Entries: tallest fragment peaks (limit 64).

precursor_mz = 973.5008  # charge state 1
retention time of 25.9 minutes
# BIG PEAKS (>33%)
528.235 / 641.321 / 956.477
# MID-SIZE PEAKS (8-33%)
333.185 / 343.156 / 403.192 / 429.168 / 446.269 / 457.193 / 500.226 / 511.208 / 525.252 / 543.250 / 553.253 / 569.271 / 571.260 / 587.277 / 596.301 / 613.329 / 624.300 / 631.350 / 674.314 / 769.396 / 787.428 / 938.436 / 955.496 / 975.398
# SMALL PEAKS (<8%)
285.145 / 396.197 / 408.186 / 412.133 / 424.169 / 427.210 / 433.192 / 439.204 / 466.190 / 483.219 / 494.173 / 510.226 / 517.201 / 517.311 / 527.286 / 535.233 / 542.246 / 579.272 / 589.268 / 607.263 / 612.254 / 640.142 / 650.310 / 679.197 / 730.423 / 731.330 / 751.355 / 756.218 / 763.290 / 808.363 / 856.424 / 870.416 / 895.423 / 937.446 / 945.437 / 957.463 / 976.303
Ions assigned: 333.185: y2 +KW; 446.269: y3 +I; 517.311: y4 +A; 631.350: y5 +N; 730.423: y6 +V; 343.156: b3 +NEV; 457.193: b4 +N; 528.235: b5 +A; 641.321: b6 +I; 769.396: b7 +K; 439.204: b4-H2O; 510.226: b5-H2O; 511.208: b5-NH3; 624.300: b6-NH3; 613.329: a6; 955.496: precursor-H2O; 956.477: precursor-NH3
Likeliest peptide: NEVNAIKW [99%]
PTMs: none
Molecular formula: C44H68N12O13
Matched intensity: 56%
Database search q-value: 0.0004
Neutral mass: 972.494 Da

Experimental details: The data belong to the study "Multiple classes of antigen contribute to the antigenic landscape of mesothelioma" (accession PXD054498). The sample material stems from Homo sapiens. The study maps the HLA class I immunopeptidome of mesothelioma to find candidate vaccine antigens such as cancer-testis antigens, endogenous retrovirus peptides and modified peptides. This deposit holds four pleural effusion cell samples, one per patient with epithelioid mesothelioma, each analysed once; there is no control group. The sample: material: pleural effusion cells; clinical group: epithelioid malignant pleural mesothelioma; extract: HLA class I peptides (W6/32 immunoprecipitation). Sample preparation did not include digestion with a protease. The instrument used was Bruker Daltonics timsTOF series.